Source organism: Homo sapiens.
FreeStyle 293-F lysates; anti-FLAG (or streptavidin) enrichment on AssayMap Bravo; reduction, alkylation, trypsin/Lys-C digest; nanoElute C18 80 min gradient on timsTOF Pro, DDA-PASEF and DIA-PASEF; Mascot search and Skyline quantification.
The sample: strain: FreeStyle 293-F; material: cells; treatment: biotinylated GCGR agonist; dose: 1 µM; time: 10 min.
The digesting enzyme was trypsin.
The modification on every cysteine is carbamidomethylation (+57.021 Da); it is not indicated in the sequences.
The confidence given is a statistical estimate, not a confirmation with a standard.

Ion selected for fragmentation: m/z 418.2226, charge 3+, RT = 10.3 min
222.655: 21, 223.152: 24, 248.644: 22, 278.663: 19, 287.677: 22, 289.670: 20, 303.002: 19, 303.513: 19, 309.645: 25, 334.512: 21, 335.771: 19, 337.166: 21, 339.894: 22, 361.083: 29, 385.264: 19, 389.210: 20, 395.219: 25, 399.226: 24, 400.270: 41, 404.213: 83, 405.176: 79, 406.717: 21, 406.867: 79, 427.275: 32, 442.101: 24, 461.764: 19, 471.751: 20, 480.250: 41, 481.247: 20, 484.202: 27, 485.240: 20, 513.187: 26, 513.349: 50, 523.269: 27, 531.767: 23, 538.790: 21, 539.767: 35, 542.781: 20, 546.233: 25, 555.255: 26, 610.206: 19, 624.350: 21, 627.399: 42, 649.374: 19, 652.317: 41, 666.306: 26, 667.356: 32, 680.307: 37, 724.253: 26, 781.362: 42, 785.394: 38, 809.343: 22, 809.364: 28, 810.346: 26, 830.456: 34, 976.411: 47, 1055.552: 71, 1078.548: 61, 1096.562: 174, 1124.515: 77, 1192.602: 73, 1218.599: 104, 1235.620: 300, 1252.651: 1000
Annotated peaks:
y3²⁺ 222.66
y6 830.46
y7²⁺ 480.25
b5 680.31
b6 809.34
b6²⁺ 405.18
b8 1078.55
b8²⁺ 539.77
y3-NH3 427.28
y4-NH3²⁺ 278.66
y6-H2O²⁺ 406.72
a3 395.22
a5 652.32
precursor 1252.65
Peptide matches: {"HREQEELRR": 0.90}
Modified residues: none; Theoretical neutral mass: 1251.6432 Da; Intensity explained: 42%; Bond coverage: 5 of 8; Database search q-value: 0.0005; From protein: Paraspeckle component 1 (PSPC1, Q8WXF1); Residues: 366-374; Organism: Homo sapiens; Stretches of unproven order: H1-R2, Q4-E5, L7-R8